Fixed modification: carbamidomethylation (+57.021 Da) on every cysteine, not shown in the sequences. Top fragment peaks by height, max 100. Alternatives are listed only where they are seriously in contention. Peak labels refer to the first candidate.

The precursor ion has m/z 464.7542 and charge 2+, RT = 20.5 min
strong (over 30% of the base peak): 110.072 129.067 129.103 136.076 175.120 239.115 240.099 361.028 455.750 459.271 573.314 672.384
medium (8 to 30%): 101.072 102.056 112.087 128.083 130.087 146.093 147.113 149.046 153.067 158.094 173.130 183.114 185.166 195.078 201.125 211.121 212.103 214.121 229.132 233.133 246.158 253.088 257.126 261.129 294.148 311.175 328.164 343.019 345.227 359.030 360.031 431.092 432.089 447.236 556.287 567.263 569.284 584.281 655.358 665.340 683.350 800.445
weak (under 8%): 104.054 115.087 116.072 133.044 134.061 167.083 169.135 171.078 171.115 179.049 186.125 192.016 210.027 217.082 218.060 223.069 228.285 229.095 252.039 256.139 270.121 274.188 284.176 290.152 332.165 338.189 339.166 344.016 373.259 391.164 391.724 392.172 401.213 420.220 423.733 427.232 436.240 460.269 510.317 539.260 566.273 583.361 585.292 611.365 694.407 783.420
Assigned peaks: y1 +R 175.120 | y2 +A 246.158 | y3 +V 345.227 | y4 +N 459.271 | y5 +N 573.314 | y6 +V 672.384 | y7 +Q 800.445 | b2 +QQ 257.126 | b5 +VNN 584.281 | b6 +V 683.350 | y1-NH3 158.094 | y5-NH3 556.287 | y6-NH3 655.358 | y7-NH3 783.420 | b2-H2O 239.115 | b2-NH3 240.099 | b3-H2O 338.189 | b3-NH3 339.166 | b5-H2O 566.273 | b6-H2O 665.340 | a1 101.072 | a2 229.132 | parent-H2O^2 455.750 | internal VA 171.115 | internal VN-CO 186.125 | internal VN 214.121 | internal NN 229.095 | internal VNN 328.164 | internal VNNV 427.232 | R-NH3 immonium 112.087
First choice: QQVNNVAR
Chance of being right: 99%
Monoisotopic mass: 927.4886 Da; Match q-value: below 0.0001; Neutral mass: 927.494 Da

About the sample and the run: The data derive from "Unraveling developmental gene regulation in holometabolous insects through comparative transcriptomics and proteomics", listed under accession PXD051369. Organism: Bombyx mori. The protein sample was treated with trypsin for digestion. The instrument was Orbitrap Exploris 480, and the fragmentation method was HCD.